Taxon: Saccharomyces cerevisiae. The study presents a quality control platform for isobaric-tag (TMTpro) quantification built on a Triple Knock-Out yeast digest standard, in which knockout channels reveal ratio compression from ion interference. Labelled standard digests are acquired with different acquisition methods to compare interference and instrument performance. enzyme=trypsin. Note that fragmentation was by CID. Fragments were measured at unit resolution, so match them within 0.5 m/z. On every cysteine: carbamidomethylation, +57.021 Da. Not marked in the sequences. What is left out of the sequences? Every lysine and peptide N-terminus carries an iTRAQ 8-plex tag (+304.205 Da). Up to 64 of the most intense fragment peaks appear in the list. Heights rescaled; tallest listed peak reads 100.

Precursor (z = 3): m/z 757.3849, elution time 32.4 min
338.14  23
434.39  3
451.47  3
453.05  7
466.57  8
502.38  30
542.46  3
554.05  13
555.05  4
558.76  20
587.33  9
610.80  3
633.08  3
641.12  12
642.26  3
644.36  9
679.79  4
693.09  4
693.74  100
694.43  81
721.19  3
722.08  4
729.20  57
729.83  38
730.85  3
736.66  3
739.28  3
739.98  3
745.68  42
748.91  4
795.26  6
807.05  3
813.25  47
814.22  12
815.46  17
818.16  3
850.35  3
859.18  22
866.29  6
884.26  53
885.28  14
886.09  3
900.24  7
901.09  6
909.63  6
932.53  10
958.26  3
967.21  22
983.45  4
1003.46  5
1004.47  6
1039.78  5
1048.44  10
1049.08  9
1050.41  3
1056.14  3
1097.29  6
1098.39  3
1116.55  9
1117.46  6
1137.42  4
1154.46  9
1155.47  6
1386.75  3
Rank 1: EQAIWALGNVAGDSTDYR (high)
Calculated mass: 2269.1282 Da; Precursor error: +2.1 ppm; Explained intensity: 67%; Bond coverage: 12 of 17; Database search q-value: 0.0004; Source protein: Importin subunit alpha (SRP1, Q02821); Organism: Saccharomyces cerevisiae; Order not fixed by the main ion series: E1-W5, G12-D13
Labelled peaks: 338.14 = y2, 453.05 = y3, 502.38 = b6 2+, 554.05 = y4, 555.05 = y4 M+1, 558.76 = b7 2+, 587.33 = b8 2+, 641.12 = y5, 642.26 = y5 M+1, 644.36 = b9 2+, 693.74 = b10 2+, 729.20 = b11 2+, 739.28 = y6-NH3, 748.91 = b12-H2O 2+, 795.26 = y7-H2O, 813.25 = y7, 814.22 = y7 M+1, 815.46 = b13 2+, 859.18 = b14 2+, 866.29 = y8-H2O, 884.26 = y8, 885.28 = y8 M+1, 932.53 = b5, 967.21 = b16 2+, 983.45 = y9, 1003.46 = b6, 1048.44 = b17 2+, 1097.29 = y10, 1098.39 = y10 M+1, 1116.55 = b7, 1117.46 = b7 M+1, 1137.42 = y11-NH3, 1154.46 = y11, 1386.75 = b10